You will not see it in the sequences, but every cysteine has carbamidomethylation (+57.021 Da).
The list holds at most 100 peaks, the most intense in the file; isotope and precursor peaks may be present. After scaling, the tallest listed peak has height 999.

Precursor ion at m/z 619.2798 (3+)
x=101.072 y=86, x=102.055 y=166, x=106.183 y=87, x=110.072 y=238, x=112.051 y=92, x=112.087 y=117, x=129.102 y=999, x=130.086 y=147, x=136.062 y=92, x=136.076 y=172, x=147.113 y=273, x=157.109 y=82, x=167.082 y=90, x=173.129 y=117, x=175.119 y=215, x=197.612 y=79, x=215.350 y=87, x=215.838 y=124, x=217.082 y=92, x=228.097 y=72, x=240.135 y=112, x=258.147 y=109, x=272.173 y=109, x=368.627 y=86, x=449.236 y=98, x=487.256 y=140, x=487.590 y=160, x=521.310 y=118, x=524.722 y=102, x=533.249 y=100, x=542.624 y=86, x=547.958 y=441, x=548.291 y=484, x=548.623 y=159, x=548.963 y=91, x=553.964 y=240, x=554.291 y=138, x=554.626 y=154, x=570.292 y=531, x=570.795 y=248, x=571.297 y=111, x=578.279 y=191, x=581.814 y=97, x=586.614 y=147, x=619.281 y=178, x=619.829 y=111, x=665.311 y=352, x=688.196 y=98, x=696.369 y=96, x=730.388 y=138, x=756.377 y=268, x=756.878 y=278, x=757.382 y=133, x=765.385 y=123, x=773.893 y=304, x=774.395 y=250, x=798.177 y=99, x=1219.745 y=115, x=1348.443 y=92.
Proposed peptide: unidentified
Neutral mass: 1854.818 Da

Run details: The specimen is from Homo sapiens. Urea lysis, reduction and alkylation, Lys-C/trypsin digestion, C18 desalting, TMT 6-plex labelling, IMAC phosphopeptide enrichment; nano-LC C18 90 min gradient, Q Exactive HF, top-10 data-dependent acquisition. Sample conditions: material: cultured cells (cell line). Mass spectrometer: Q Exactive HF.